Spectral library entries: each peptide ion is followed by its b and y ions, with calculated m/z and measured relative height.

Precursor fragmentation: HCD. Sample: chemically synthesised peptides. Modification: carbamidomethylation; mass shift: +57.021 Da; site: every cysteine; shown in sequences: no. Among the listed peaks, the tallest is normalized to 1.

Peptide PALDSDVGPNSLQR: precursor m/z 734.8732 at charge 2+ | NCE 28
169.097 (0.48) [b2]
175.119 (0.10) [y1]
282.181 (0.23) [b3]
303.178 (0.06) [y2]
397.208 (0.37) [b4]
416.262 (0.03) [y3]
484.240 (0.08) [b5]
503.294 (0.05) [y4]
536.773 (0.01) [y10^2]
599.267 (0.36) [b6]
617.337 (0.01) [y5]
650.828 (0.05) [y12^2]
686.347 (0.03) [y13^2]
698.336 (0.18) [b7]
714.389 (0.29) [y6]
755.357 (0.08) [b8]
771.411 (1.00) [y7]
870.479 (0.33) [y8]
966.453 (0.02) [b10]
985.506 (0.16) [y9]
1072.538 (0.29) [y10]
1187.565 (0.34) [y11]
1300.649 (0.26) [y12]
1371.686 (0.09) [y13]

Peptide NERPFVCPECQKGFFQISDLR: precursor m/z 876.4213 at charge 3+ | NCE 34
175.119 (0.20) [y1]
244.093 (0.04) [b2]
288.203 (1.00) [y2]
372.195 (0.04) [b6^2]
400.194 (0.20) [b3]
403.230 (0.03) [y3]
452.211 (0.05) [b7^2]
490.262 (0.08) [y4]
603.346 (0.10) [y5]
605.833 (0.07) [y10^2]
644.315 (0.10) [b5]
731.405 (0.12) [y6]
743.383 (0.38) [b6]
749.877 (0.02) [y12^2]
801.861 (0.09) [b13^2]
862.925 (0.03) [y14^2]
878.473 (0.28) [y7]
903.414 (0.41) [b7]
1000.467 (0.03) [b8]
1025.542 (0.16) [y8]
1082.563 (0.78) [y9]
1114.535 (0.03) [y18^2]
1129.510 (0.29) [b9]
1192.586 (0.02) [y19^2]
1210.658 (0.20) [y10]
1289.540 (0.08) [b10]
1338.716 (0.05) [y11]
1417.599 (0.10) [b11]
1498.747 (0.05) [y12]
1545.694 (0.02) [b12]
1724.842 (0.04) [y14]

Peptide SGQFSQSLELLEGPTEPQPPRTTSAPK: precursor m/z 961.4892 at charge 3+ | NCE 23
145.061 (0.07) [b2]
244.166 (0.12) [y2]
273.119 (0.52) [b3]
315.203 (0.02) [y3]
402.235 (0.01) [y4]
420.188 (0.28) [b4]
477.772 (0.27) [y9^2]
503.282 (0.01) [y5]
507.220 (0.14) [b5]
541.801 (0.01) [y10^2]
590.328 (0.36) [y11^2]
635.278 (0.15) [b6]
654.849 (0.05) [y12^2]
722.310 (0.11) [b7]
753.899 (0.28) [y14^2]
782.410 (1.00) [y15^2]
835.394 (0.09) [b8]
846.931 (0.64) [y16^2]
857.484 (0.01) [y8]
903.473 (0.52) [y17^2]
954.537 (0.07) [y9]
960.015 (0.41) [y18^2]
964.437 (0.11) [b9]
1024.537 (0.47) [y19^2]
1077.521 (0.10) [b10]
1081.079 (0.28) [y20^2]
1082.595 (0.03) [y10]
1124.595 (0.52) [y21^2]
1179.648 (0.09) [y11]
1188.624 (0.24) [y22^2]
1190.593 (0.09) [b22^2]
1190.605 (0.09) [b11]
1232.140 (0.51) [y23^2]
1284.632 (0.01) [b24^2]
1305.674 (0.35) [y24^2]
1319.648 (0.09) [b12]
1376.669 (0.03) [b13]
1563.812 (0.01) [y15]
1703.812 (0.02) [b16]

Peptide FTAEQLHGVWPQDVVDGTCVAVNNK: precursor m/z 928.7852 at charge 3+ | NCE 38
147.113 (0.19) [y1]
249.123 (0.22) [b2]
261.156 (0.43) [y2]
320.160 (0.04) [b3]
375.199 (1.00) [y3]
442.717 (0.02) [b8^2]
449.203 (0.11) [b4]
474.267 (0.57) [y4]
545.304 (0.72) [y5]
577.262 (0.13) [b5]
585.291 (0.04) [b10^2]
633.817 (0.06) [b11^2]
644.373 (0.21) [y6]
690.346 (0.18) [b6]
755.360 (0.03) [b13^2]
804.403 (0.17) [y7]
827.405 (0.26) [b7]
884.426 (0.55) [b8]
905.451 (0.07) [y8]
962.472 (0.22) [y9]
983.495 (0.78) [b9]
1077.499 (0.27) [y10]
1169.574 (0.47) [b10]
1176.568 (0.17) [y11]
1262.600 (0.04) [b23^2]
1275.636 (0.03) [y12]
1390.663 (0.05) [y13]
1509.712 (0.08) [b13]

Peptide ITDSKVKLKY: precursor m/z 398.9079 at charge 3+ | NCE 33
182.081 (0.40) [y1]
215.139 (0.10) [b2]
310.176 (0.47) [y2]
325.715 (0.01) [y5^2]
389.763 (0.12) [y6^2]
423.260 (0.15) [y3]
433.279 (0.86) [y7^2]
490.792 (0.43) [y8^2]
541.316 (1.00) [y9^2]
545.293 (0.01) [b5]
551.355 (0.30) [y4]
644.361 (0.03) [b6]
650.424 (0.44) [y5]
772.456 (0.21) [b7]
778.519 (0.12) [y6]
865.551 (0.21) [y7]
980.578 (0.04) [y8]

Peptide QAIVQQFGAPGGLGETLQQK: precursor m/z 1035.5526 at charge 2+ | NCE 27
147.113 (0.02) [y1]
200.103 (0.10) [b2]
275.171 (0.05) [y2]
313.187 (0.27) [b3]
403.230 (0.04) [y3]
412.255 (0.13) [b4]
516.314 (0.04) [y4]
540.314 (0.10) [b5]
564.306 (0.02) [y11^2]
617.362 (0.09) [y5]
668.373 (0.07) [b6]
746.404 (0.03) [y6]
765.899 (0.01) [y15^2]
803.426 (0.11) [y7]
815.441 (0.09) [b7]
829.928 (0.03) [y16^2]
872.462 (0.04) [b8]
879.463 (0.02) [y17^2]
916.510 (0.04) [y8]
936.005 (0.01) [y18^2]
943.500 (0.21) [b9]
971.523 (0.01) [y19^2]
973.531 (0.05) [y9]
1030.553 (0.04) [y10]
1127.605 (1.00) [y11]
1154.595 (0.01) [b12]
1198.643 (0.11) [y12]
1255.664 (0.36) [y13]
1267.679 (0.01) [b13]
1402.733 (0.26) [y14]
1453.743 (0.01) [b15]
1530.791 (0.11) [y15]
1658.850 (0.08) [y16]
1757.918 (0.04) [y17]

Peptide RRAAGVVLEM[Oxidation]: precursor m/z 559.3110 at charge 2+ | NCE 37
166.053 (0.44) [y1]
256.656 (0.05) [b5^2]
295.096 (0.10) [y2]
306.190 (0.20) [b6^2]
313.210 (0.04) [b2]
355.725 (0.63) [b7^2]
384.247 (0.02) [b3]
408.180 (0.05) [y3]
412.267 (0.58) [b8^2]
455.284 (0.03) [b4]
476.788 (1.00) [b9^2]
507.248 (0.01) [y4]
512.305 (0.03) [b5]
611.374 (0.16) [b6]
710.442 (0.27) [b7]
823.526 (0.10) [b8]
952.569 (0.06) [b9]